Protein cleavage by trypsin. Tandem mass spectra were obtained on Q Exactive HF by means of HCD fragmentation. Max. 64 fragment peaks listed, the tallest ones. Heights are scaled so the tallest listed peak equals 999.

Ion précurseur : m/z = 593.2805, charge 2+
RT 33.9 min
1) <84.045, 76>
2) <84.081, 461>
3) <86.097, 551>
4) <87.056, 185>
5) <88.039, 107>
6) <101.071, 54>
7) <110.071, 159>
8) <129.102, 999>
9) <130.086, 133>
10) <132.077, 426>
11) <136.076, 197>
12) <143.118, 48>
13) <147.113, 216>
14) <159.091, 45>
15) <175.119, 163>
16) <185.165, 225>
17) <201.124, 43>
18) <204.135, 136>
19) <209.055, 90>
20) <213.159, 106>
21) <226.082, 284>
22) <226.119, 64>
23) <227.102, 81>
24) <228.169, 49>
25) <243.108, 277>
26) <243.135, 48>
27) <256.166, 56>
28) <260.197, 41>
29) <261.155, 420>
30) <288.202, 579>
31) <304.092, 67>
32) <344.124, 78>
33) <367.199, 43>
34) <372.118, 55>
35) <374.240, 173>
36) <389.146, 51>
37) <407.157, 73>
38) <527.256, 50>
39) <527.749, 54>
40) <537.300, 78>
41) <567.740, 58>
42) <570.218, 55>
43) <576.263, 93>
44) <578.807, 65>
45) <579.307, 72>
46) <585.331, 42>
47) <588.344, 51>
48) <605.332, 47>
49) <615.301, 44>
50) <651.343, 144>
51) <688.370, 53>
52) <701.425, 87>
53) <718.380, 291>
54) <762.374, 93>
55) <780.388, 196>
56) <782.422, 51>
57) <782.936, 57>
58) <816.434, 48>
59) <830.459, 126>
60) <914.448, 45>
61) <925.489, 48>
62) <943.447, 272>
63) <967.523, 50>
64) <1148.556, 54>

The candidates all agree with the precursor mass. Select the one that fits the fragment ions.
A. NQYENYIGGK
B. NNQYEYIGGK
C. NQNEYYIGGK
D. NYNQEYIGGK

Candidate A: NQYENYIGGK. Match counts for b and y ions: 9 for A, 5 for B, 7 for C and 5 for D.

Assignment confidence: confident, 99%
Annotated peaks: 84.045 E-H2O immonium; 84.081 K-NH3 immonium; 86.097 L/I immonium; 87.056 a1+; 101.071 Q immonium; 129.102 y1-H2O+; 130.086 y1-NH3+; 136.076 Y immonium; 147.113 y1+; 204.135 y2+; 226.082 b2-NH3+; 243.108 b2+; 261.155 y3+; 374.240 y4+; 389.146 b3-NH3+; 407.157 internal YEN; 527.256 y9-H2O++; 527.749 y9-NH3++; 537.300 y5+; 570.218 internal YENY; 651.343 y6+; 762.374 y7-H2O+; 780.388 y7+; 943.447 y8+